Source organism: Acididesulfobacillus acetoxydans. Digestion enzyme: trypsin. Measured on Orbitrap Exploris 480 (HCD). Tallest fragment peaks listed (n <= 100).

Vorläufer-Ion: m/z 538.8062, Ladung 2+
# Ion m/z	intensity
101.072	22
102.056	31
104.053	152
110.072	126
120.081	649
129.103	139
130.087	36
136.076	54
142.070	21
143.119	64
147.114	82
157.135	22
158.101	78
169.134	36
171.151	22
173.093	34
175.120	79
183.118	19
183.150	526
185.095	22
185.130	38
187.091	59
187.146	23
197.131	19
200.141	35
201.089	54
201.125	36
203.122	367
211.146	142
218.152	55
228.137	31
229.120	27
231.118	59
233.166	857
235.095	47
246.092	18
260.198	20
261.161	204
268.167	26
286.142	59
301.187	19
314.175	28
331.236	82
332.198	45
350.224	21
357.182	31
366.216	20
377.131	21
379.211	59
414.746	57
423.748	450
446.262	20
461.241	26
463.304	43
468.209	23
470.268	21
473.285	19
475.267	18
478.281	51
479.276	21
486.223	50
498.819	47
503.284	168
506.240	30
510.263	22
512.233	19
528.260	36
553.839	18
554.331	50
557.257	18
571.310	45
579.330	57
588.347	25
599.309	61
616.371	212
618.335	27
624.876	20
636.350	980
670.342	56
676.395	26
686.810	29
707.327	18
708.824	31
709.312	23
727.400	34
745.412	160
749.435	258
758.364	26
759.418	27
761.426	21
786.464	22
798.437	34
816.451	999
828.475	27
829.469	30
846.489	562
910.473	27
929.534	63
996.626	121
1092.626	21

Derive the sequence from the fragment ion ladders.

The precursor's neutral mass is 1075.598 Da, given m/z 538.8062 and charge 2+.

Starting from water plus a proton (19.018), the y series reads from the C-terminus:
y1 147.114: +128.096 = K
y2 218.152: +71.038 = A
y3 331.236: +113.084 = L/I
y4 446.262: +115.026 = D
y5 503.284: +57.022 = G
y6 616.371: +113.087 = L/I
y7 745.412: +129.041 = E
y8 816.451: +71.039 = A
y9 929.534: +113.083 = L/I
Subtract the last y ion from the whole peptide (MH+): 147.07 = F

b ladder, read from the N-terminal end, beginning with a proton (1.007):
b2 261.161: +260.154 = possibly F + L/I
b3 332.198: +71.037 = A
b4 461.241: +129.043 = E

Assigned peptide FIAELGDLAK, theoretical mass 1075.591 Da. Note that the steps do not separate L from I.

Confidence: 99%
Ions assigned: [(102.056, "Imm-E"), (120.081, "Imm-F"), (129.103, "y1-H2O+"), (130.087, "y1-NH3+"), (147.114, "y1+"), (200.141, "y2-H2O+"), (201.125, "y2-NH3+"), (218.152, "y2+"), (233.166, "a2+"), (261.161, "b2+"), (286.142, "internal LGD"), (314.175, "internal IAE"), (331.236, "y3+"), (332.198, "b3+"), (357.182, "internal GDLA"), (446.262, "y4+"), (461.241, "b4+"), (503.284, "y5+"), (616.371, "y6+"), (727.400, "y7-H2O+"), (745.412, "y7+"), (798.437, "y8-H2O+"), (816.451, "y8+"), (929.534, "y9+")]
Probably co-isolated: MVPIGTVFGR/2 at m/z 538.80, with y1+ 175.120, b2+ 231.118, y3+ 379.211, y4+ 478.281, y5+ 579.330, y6+ 636.350, y7+ 749.435, y8+ 846.489